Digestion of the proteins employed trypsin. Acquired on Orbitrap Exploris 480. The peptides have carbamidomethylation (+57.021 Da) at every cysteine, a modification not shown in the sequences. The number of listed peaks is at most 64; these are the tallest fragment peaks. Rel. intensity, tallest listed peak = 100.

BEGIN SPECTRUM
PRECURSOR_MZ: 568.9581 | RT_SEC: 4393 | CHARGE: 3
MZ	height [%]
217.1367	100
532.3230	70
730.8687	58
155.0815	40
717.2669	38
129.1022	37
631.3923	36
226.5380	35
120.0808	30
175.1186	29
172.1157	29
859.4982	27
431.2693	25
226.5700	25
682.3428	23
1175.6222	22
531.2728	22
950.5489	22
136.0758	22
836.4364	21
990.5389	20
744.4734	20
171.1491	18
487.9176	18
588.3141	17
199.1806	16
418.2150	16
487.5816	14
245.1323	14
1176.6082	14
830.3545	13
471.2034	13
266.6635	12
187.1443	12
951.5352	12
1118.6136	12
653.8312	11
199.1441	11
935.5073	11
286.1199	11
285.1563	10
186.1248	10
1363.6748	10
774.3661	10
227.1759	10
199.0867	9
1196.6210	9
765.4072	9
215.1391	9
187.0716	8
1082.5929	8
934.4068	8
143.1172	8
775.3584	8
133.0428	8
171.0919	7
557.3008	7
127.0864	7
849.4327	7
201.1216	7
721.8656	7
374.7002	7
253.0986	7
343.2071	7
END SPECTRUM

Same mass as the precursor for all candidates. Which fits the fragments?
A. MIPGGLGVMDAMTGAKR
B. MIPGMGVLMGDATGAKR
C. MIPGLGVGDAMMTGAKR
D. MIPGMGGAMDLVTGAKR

MIPGMGGAMDLVTGAKR, candidate D.

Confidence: 0.99
Interpreted peaks: int(PG-28) at 127.0864, int(PG) at 155.0815, y1 at 175.1186, int(VT) at 201.1216, a2 at 217.1367, b2 at 245.1323, y5^2+ at 266.6635, int(PGM) at 286.1199, y4 at 431.2693, int(PGMGGA) at 471.2034, y15^3+ at 487.5816, y15^3+ 13C at 487.9176, y5 at 532.3230, y12^2+ at 588.3141, y6 at 631.3923, y13^2+ at 653.8312, y14^2+ at 682.3428, y15-18^2+ at 721.8656, y15^2+ at 730.8687, y7 at 744.4734, y8 at 859.4982, y9 at 990.5389, y11 at 1118.6136, y12 at 1175.6222, y14 at 1363.6748
Probable co-eluting peptide: ILNGINFVAAHVDAPR, charge 3, m/z 569.65; its peaks: b2 at 227.1759, y3 at 343.2071, y5 at 557.3008, y8 at 836.4364, y9 at 935.5073, y11 at 1196.6210